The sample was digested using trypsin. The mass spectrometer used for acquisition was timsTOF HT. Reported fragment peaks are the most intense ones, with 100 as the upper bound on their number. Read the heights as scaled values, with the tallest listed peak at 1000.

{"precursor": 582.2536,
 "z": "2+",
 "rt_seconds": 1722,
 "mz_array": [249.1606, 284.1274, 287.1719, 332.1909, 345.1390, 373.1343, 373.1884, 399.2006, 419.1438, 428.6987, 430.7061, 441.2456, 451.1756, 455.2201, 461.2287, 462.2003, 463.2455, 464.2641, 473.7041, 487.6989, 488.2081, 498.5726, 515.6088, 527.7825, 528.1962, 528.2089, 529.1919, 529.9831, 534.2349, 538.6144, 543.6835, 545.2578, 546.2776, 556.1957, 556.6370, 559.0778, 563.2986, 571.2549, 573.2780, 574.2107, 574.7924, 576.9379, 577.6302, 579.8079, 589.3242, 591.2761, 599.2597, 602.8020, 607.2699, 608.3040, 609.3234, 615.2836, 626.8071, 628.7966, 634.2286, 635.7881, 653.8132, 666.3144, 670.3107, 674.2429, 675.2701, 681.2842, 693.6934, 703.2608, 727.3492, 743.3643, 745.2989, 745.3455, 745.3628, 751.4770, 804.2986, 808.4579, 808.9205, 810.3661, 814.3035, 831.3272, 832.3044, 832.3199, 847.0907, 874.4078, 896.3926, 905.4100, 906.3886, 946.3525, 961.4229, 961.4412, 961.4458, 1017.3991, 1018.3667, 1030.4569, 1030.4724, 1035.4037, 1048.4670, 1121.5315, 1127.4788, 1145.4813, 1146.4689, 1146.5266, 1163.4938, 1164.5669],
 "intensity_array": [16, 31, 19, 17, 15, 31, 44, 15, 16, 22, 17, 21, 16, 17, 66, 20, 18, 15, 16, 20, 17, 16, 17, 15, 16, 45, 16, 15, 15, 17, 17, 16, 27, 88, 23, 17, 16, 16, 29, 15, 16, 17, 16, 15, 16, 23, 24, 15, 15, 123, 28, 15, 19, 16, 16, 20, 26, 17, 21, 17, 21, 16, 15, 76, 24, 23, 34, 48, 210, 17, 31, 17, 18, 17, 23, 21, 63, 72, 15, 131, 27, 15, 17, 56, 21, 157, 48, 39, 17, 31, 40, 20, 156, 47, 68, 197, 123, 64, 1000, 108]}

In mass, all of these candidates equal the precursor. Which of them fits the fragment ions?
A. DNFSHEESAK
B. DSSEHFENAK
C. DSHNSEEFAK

B, peptide DSSEHFENAK. Matched b and y ion counts: 3 for A, 14 for B and 4 for C.

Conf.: very high
What each peak is:
332.1909,y3
373.1884,y6(2+)
419.1438,b4
428.6987,y7-18(2+)
461.2287,y4
462.2003,int(FENA)
556.1957,b5
591.2761,y5-17
608.3040,y5
675.2701,a6
703.2608,b6
727.3492,y6-18
745.3628,y6
814.3035,b7-18
832.3044,b7
874.4078,y7
946.3525,b8
961.4412,y8
1017.3991,b9
1030.4569,y9-18
1048.4670,y9
1163.4938,parent